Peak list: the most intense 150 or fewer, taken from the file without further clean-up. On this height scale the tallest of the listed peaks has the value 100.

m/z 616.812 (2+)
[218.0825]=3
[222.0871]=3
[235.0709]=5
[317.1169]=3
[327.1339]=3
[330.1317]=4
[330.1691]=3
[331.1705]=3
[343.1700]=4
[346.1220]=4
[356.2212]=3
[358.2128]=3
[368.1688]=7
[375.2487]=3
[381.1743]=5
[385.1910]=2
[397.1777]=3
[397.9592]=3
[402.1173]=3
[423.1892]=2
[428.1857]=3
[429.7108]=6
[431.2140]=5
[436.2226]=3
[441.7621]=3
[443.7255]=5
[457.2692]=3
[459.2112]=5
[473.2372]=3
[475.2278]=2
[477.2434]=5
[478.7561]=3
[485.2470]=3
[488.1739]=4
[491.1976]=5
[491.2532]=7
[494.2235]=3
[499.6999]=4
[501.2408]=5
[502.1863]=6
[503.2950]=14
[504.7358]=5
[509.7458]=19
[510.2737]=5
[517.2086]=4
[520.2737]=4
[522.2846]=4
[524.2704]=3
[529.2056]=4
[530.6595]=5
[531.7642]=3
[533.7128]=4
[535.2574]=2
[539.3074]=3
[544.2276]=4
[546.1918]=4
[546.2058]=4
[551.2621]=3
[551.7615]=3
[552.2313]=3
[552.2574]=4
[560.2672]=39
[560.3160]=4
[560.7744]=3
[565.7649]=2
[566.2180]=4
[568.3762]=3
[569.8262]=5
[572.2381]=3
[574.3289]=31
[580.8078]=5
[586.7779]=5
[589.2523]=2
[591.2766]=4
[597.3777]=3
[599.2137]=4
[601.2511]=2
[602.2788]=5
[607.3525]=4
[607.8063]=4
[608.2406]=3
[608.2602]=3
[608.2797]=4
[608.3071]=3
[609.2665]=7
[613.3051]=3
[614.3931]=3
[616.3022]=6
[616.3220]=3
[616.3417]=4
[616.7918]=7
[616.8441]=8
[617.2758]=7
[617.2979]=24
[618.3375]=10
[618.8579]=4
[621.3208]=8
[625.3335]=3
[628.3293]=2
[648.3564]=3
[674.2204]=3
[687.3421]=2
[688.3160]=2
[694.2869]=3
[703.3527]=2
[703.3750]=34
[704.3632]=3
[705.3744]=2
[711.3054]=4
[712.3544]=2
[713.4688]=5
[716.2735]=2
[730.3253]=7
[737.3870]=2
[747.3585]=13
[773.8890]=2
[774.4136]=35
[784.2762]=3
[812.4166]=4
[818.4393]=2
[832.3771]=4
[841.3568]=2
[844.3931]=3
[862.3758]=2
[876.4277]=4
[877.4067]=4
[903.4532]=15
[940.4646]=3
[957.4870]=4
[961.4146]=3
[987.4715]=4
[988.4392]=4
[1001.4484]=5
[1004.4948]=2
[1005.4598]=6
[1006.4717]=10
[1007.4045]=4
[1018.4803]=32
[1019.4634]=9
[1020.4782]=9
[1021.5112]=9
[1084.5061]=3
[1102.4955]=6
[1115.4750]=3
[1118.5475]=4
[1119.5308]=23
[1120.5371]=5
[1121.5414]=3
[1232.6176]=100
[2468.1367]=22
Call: ITDEAEAEKAR
Probability: 99%
Modified residues: none
Bonds covered: 8 of 10
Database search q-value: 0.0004
Precursor neutral mass: 1231.609 Da
Order not fixed by the main ion series: E8-K9, A10-R11
Assigned peaks: 503.30 (y(4)); 574.33 (y(5)); 703.38 (y(6)); 774.41 (y(7)); 903.45 (y(8)); 1018.48 (y(9)); 509.75 (y(9)^2+); 1119.53 (y(10)); 560.27 (y(10)^2+); 330.17 (b(3)); 459.21 (b(4)); 730.33 (b(7)); 987.47 (b(9)); 1001.45 (y(9)-NH3); 1102.50 (y(10)-NH3); 551.26 (y(10)-H2O^2+); 551.76 (y(10)-NH3^2+); 841.36 (b(8)-H2O); 431.21 (a(4)); 607.81 (p-H2O^2+); 1232.62 (p); 330.13 (int(EAE)); 1120.54 (y(10) isotope); 1121.54 (y(10) 2nd isotope)

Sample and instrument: The biological material was derived from Adineta vaga. Experimental condition: material: whole animal soluble protein extract. For digestion, trypsin was used. Acquisition was done on timsTOF Pro.